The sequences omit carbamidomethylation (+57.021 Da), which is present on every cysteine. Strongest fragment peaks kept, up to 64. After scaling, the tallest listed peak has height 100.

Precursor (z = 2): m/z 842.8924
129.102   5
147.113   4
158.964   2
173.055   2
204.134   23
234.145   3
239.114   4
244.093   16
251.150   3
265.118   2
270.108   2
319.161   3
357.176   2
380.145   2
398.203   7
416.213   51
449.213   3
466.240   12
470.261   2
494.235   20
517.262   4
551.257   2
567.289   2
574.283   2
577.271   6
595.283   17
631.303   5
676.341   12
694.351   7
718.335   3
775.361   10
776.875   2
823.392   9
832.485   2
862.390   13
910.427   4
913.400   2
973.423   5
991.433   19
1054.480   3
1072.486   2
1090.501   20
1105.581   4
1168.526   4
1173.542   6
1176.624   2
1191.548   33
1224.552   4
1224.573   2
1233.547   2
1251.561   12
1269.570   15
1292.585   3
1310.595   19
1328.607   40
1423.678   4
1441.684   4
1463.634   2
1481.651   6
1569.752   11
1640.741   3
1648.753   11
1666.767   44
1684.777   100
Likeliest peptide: DGALHTVESGSGGTPDGK
Confidence: firm
PTMs: none | Molecular formula: C68H109N21O29 | Monoisotopic mass: 1683.7700 Da | Share of listed intensity explained: 85% | Bonds covered: 17 of 17 | From protein: Putative Copper binding protein, plastocyanin/azurin family (NVIE_014370, A0A060HJH3) | Neutral mass: 1683.770 Da | Residues the ladder does not order: none
Fragment annotation:
129.102   5 <y1-H2O>
147.113   4 <y1>
158.964   2 <none>
173.055   2 <b2>
204.134   23 <y2>
234.145   3 <none>
239.114   4 <internal-HT>
244.093   16 <b3>
251.150   3 <internal-LH>
265.118   2 <none>
270.108   2 <internal-PDG>
319.161   3 <y3>
357.176   2 <b4>
380.145   2 <none>
398.203   7 <y4-H2O>
416.213   51 <y4>
449.213   3 <none>
466.240   12 <a5>
470.261   2 <none>
494.235   20 <b5>
517.262   4 <y5>
551.257   2 <none>
567.289   2 <a6>
574.283   2 <y6>
577.271   6 <b6-H2O>
595.283   17 <b6>
631.303   5 <y7>
676.341   12 <b7-H2O>
694.351   7 <b7>
718.335   3 <y8>
775.361   10 <y9>
776.875   2 <none>
823.392   9 <b8>
832.485   2 <none>
862.390   13 <y10>
910.427   4 <b9>
913.400   2 <none>
973.423   5 <y11-H2O>
991.433   19 <y11>
1054.480   3 <b11>
1072.486   2 <y12-H2O>
1090.501   20 <y12>
1105.581   4 <none>
1168.526   4 <b13>
1173.542   6 <y13-H2O>
1176.624   2 <none>
1191.548   33 <y13>
1224.552   4 <none>
1224.573   2 <none>
1233.547   2 <none>
1251.561   12 <b14-H2O>
1269.570   15 <b14>
1292.585   3 <none>
1310.595   19 <y14-H2O>
1328.607   40 <y14>
1423.678   4 <y15-H2O>
1441.684   4 <y15>
1463.634   2 <b16-H2O>
1481.651   6 <b16>
1569.752   11 <y17>
1640.741   3 <none>
1648.753   11 <none>
1666.767   44 <none>
1684.777   100 <prec>

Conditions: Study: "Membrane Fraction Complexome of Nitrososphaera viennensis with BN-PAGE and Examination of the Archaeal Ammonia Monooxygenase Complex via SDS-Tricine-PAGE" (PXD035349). The biological material was derived from Nitrososphaera viennensis EN76. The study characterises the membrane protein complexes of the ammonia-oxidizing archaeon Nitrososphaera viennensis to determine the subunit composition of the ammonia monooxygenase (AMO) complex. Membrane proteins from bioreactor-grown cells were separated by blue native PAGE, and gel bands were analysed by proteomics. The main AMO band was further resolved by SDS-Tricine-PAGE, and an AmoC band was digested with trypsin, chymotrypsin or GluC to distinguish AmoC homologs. Sample conditions: strain: EN76; material: membrane fraction; medium: freshwater medium with ammonium chloride and pyruvate; setting: continuous bioreactor culture; extract: n-dodecyl-beta-D-maltoside solubilised membrane proteins, gel bands. Digestion enzyme: trypsin. Recorded on Q Exactive HF. Multiply charged fragments may be listed at their singly charged m/z, since the data were charge-deconvoluted.